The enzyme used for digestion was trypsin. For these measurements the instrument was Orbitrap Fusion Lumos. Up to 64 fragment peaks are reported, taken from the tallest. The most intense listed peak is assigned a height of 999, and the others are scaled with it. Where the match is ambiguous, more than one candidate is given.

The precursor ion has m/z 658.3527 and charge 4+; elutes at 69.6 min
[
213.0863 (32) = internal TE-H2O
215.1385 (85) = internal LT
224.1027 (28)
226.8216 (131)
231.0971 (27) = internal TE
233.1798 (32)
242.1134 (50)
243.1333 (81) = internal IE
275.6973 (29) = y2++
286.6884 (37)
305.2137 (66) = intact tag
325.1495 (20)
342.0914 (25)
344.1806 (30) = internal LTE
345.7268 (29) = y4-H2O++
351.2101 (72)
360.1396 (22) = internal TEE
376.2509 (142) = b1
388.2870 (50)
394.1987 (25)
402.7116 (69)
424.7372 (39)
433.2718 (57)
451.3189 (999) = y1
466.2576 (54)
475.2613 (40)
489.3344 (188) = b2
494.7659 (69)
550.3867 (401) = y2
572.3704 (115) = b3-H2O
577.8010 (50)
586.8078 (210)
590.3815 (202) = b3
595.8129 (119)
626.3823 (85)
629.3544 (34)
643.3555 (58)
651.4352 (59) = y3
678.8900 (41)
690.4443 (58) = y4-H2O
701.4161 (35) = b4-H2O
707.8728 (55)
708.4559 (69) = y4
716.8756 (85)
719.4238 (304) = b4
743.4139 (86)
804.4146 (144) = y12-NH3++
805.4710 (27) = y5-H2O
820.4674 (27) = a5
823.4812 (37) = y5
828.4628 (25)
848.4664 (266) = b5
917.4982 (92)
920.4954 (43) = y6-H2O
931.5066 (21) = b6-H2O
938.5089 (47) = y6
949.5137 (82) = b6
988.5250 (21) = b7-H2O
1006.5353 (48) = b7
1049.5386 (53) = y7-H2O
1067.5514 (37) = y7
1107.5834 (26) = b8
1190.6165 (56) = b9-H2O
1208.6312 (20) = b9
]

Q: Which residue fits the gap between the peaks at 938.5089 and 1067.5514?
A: The step is 129.0425; glutamate (E) has residue mass 129.0426 and matches it.

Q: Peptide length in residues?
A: 19 amino acid residues.

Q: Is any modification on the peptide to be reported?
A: Yes, as follows: a TMTpro tag on the N-terminus and a TMTpro tag on K19.

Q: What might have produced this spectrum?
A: [TMTpro]-ALTEETGTTIEIEDDGTVK[TMTpro] 99%

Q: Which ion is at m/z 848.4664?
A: The peak at m/z 848.4664 comes from b5, that is, the first 5 residues (ALTEE), charge 1+.